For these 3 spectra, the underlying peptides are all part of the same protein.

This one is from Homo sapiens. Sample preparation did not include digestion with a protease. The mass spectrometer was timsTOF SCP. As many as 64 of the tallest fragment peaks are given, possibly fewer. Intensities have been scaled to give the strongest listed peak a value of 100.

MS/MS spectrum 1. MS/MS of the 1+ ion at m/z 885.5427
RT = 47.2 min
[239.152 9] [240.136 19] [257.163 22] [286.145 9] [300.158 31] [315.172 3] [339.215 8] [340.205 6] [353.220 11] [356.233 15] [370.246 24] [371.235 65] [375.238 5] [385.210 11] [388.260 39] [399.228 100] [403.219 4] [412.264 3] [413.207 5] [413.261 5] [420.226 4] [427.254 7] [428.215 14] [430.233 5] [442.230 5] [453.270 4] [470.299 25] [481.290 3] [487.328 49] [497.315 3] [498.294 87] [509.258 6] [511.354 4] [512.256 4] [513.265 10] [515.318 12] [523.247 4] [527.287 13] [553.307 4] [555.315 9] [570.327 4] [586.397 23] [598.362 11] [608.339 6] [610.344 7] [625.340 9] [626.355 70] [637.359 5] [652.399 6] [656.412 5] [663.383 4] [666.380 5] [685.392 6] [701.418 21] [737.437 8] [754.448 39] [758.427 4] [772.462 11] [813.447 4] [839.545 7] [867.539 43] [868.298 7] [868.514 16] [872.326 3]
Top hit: LADVVQKL [99%]
Peak identities: 399.228 = b4 | 498.294 = b5 | 626.355 = b6 | 371.235 = a4 | 487.328 = y4 | 867.539 = p-H2O | 388.260 = y3 | 754.448 = b7 | 300.158 = b3 | 470.299 = y4-NH3 | 370.246 = y3-H2O | 586.397 = y5 | 257.163 = int. QK | 701.418 = y6 | 868.514 = p-NH3 | 356.233 = int. VQK | 598.362 = a6 | 385.210 = int. ADVV | 772.462 = y7 | 286.145 = int. ADV | 608.339 = b6-H2O | 442.230 = int. DVVQ

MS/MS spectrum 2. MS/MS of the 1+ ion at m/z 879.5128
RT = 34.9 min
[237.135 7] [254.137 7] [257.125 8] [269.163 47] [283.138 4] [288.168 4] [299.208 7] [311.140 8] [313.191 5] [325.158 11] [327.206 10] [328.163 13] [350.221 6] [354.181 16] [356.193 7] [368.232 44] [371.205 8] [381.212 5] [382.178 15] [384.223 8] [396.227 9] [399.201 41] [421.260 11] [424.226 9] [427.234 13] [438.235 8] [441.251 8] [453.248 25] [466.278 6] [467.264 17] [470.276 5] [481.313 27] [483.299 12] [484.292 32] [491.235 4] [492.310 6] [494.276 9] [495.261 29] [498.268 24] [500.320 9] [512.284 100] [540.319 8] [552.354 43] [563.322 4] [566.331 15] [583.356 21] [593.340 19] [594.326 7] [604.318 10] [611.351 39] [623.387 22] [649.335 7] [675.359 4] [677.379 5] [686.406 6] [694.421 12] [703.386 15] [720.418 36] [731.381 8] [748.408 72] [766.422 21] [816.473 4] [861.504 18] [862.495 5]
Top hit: GQAAALVHI [99%]
Peak identities: 512.284 = b6 | 748.408 = b8 | 269.163 = y2 | 368.232 = y3 | 552.354 = y5 | 399.201 = b5 | 611.351 = b7 | 720.418 = a8 | 484.292 = a6 | 495.261 = b6-NH3 | 481.313 = y4 | 623.387 = y6 | 583.356 = a7 | 593.340 = b7-H2O | 861.504 = p-H2O | 382.178 = b5-NH3 | 328.163 = b4 | 694.421 = y7 | 421.260 = int. ALVH | 327.206 = int. AAAL | 494.276 = b6-H2O | 257.125 = b3 | 311.140 = b4-NH3 | 731.381 = b8-NH3 | 371.205 = a5 | 594.326 = b7-NH3 | 237.135 = int. VH | 350.221 = y3-H2O | 862.495 = p-NH3

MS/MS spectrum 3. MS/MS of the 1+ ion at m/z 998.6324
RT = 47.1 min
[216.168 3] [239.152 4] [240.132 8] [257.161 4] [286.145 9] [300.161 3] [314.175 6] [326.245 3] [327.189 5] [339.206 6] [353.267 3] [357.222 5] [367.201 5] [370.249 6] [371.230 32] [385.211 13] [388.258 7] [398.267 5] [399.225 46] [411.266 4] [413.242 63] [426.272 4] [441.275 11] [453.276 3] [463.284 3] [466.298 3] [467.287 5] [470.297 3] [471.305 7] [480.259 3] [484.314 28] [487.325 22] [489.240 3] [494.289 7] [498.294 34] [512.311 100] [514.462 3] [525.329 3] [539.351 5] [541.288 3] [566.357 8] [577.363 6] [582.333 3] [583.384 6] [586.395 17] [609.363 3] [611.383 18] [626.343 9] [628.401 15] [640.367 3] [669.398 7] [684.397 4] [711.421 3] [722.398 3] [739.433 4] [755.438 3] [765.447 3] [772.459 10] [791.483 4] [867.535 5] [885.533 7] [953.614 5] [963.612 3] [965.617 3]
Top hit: ILADVVQKL [99%]
Peak identities: 512.311 = b5 | 413.242 = b4 | 399.225 = int. LADV | 484.314 = a5 | 487.325 = y4 | 611.383 = b6 | 586.395 = y5 | 385.211 = int. ADVV | 772.459 = y7 | 286.145 = int. ADV | 388.258 = y3 | 314.175 = int. DVV | 370.249 = y3-H2O | 583.384 = a6 | 867.535 = b8 | 739.433 = b7 | 257.161 = int. QK | 684.397 = y6-NH3 | 470.297 = y4-NH3 | 755.438 = y7-NH3 | 300.161 = int. LAD

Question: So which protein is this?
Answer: Aldehyde oxidase (AOX1, Q06278).

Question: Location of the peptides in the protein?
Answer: ILADVVQKL (318-326), LADVVQKL (319-326), GQAAALVHI (1024-1032).

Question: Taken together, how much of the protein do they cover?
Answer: A total of 18 of 1338 residues (1%).